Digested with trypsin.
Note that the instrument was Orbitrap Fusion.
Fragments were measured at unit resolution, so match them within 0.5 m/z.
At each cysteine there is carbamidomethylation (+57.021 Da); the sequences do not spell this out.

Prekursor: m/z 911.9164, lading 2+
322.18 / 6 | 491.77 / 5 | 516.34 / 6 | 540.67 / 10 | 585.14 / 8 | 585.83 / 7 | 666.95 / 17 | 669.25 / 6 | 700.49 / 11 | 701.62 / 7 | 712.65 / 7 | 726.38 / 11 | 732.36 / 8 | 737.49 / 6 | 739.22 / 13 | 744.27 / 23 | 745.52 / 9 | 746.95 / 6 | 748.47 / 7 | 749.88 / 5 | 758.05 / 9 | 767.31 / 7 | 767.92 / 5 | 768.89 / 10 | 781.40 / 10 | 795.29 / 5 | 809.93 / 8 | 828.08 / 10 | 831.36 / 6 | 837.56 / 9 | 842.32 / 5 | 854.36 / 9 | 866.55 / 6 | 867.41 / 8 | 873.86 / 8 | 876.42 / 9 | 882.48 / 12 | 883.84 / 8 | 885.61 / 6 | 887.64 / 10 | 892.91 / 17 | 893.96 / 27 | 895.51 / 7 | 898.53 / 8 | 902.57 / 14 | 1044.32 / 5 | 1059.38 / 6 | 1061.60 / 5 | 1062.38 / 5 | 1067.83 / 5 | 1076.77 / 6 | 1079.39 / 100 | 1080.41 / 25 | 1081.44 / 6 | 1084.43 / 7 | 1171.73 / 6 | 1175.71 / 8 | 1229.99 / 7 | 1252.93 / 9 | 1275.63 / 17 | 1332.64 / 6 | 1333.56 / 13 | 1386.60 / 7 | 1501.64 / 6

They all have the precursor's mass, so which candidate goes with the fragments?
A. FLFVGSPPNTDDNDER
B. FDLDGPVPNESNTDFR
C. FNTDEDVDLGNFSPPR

Option B, FDLDGPVPNESNTDFR.

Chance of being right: 0.99
Fragment annotation: {"1079.39": "y9", "1080.41": "y9 M+1", "744.27": "b7", "666.95": "y12++", "1275.63": "y11", "739.22": "y6", "726.38": "b7-H2O", "540.67": "y9++", "1386.60": "b13", "1084.43": "b10", "1332.64": "y12", "322.18": "y2", "1501.64": "b14", "491.77": "y8++"}